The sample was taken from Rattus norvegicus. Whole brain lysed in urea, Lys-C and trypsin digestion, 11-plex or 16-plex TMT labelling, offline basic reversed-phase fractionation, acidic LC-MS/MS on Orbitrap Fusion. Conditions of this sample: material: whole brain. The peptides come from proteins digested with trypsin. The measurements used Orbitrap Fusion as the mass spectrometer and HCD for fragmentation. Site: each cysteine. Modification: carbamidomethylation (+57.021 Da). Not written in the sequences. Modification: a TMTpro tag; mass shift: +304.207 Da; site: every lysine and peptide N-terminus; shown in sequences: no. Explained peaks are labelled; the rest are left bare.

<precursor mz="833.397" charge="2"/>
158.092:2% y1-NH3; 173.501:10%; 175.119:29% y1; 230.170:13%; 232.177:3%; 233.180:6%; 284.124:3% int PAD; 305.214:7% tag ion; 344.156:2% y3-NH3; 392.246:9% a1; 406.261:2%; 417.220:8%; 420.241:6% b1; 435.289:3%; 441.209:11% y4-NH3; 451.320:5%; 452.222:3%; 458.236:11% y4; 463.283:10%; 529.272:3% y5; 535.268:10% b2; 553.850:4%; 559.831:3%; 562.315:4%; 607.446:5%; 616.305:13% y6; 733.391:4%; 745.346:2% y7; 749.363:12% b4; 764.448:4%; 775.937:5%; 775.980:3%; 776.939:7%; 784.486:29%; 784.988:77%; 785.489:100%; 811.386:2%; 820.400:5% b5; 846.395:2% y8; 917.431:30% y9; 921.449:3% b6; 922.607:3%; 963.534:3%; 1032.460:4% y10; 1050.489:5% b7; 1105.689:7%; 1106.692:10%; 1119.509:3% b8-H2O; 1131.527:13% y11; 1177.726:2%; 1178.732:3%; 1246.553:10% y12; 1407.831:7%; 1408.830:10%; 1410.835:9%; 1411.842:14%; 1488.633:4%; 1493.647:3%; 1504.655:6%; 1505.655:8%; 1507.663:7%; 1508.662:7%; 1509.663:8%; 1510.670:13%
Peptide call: DDVDATESAPADR, 0.99
Molecular formula: C61[13C]7H109N17[15N]2O29 | Monoisotopic mass: 1664.7814 Da | Bonds covered: 10 of 12 | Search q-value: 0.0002 | Observed mass: 1664.779 Da